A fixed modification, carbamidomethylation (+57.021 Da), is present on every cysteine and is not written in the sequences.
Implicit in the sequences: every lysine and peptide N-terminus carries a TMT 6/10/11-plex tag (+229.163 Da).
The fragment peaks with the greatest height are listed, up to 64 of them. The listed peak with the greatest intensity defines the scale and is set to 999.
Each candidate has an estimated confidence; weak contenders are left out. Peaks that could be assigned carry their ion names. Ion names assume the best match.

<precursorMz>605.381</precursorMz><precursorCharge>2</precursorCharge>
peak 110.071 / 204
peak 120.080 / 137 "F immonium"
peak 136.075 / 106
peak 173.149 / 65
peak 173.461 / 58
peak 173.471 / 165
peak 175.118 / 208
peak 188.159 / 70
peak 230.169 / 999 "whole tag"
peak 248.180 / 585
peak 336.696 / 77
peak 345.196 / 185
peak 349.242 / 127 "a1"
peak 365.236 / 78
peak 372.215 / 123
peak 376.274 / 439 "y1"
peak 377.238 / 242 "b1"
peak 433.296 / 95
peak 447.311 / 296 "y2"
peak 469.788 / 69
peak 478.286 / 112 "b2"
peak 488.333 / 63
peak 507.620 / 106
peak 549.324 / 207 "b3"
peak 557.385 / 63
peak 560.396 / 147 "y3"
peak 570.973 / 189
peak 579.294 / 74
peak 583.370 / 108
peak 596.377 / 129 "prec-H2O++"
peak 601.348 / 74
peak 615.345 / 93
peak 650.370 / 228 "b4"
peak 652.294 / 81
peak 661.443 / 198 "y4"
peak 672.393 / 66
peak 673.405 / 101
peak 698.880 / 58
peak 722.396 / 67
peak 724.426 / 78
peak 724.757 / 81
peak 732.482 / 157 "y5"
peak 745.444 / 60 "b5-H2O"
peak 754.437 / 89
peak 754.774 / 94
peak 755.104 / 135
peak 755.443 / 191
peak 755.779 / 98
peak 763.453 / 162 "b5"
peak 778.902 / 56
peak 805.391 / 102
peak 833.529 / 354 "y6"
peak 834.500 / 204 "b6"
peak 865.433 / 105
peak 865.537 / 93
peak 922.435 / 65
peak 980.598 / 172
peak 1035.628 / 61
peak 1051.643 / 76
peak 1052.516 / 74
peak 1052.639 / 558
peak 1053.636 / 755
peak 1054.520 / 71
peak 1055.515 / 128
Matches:
#1 FTATIAK - secure
Elemental formula: C51[13C]8H98N10[15N]2O14; Explained intensity: 40%; Bond coverage: 6 of 6; From protein: alkaline phosphatase (CTHT_0029330, G0S845); Residues: 76-82; Protein's organism: Chaetomium thermophilum; Measured neutral mass: 1208.747 Da; Order taken from the database: none

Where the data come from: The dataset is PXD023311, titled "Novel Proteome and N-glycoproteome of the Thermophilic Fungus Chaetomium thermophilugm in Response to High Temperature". Sample origin: Thermochaetoides thermophila. The protease here was trypsin. Setup: Q Exactive Plus, HCD.